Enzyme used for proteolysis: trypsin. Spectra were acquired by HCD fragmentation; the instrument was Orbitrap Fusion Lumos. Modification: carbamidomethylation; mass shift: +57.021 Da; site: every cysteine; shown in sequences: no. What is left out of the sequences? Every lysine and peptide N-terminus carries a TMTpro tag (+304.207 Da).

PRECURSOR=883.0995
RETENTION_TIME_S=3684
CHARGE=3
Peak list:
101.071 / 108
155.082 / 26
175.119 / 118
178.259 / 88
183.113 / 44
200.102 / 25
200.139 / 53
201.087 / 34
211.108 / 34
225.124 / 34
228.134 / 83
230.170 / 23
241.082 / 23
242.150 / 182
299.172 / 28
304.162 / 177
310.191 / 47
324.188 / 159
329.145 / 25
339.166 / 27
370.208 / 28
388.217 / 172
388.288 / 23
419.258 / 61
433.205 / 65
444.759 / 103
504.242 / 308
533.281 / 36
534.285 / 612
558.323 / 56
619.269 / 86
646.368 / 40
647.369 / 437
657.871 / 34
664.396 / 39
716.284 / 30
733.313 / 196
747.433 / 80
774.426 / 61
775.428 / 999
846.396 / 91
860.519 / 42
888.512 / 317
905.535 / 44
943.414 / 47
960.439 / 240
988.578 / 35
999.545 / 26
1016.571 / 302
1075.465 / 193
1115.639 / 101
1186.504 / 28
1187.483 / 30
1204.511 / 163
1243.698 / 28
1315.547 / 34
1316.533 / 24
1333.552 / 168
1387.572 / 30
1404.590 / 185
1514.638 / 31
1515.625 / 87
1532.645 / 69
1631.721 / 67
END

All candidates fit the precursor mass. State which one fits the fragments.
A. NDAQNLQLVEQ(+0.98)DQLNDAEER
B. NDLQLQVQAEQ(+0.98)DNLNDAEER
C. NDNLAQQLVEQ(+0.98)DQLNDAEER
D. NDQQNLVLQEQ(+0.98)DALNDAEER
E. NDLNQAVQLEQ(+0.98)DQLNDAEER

Pick B, NDLQLQVQAEQ(+0.98)DNLNDAEER. Matched b and y ions stand at 9 for A, 22 for B, 9 for C, 9 for D and 10 for E.

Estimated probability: 99%
Ions assigned: {"175.119": "y1", "304.162": "y2", "433.205": "y3", "504.242": "y4", "619.269": "y5", "733.313": "y6", "846.396": "y7", "960.439": "y8", "1075.465": "y9", "1204.511": "y10", "1333.552": "y11", "1404.590": "y12", "1532.645": "y13", "1631.721": "y14", "419.258": "b1", "534.285": "b2", "647.369": "b3", "775.428": "b4", "888.512": "b5", "1016.571": "b6", "1115.639": "b7", "1243.698": "b8", "716.284": "y6-NH3", "943.414": "y8-NH3", "1186.504": "y10-H2O", "1187.483": "y10-NH3", "1315.547": "y11-H2O", "1316.533": "y11-NH3", "1387.572": "y12-NH3", "1514.638": "y13-H2O", "1515.625": "y13-NH3", "999.545": "b6-NH3", "747.433": "a4", "860.519": "a5", "988.578": "a6", "200.102": "QA internal", "200.139": "QV-CO internal", "201.087": "AE internal", "228.134": "QV internal", "242.150": "LQ internal", "299.172": "VQA internal", "329.145": "QAE internal", "370.208": "QLQ internal", "101.071": "imm. Q"}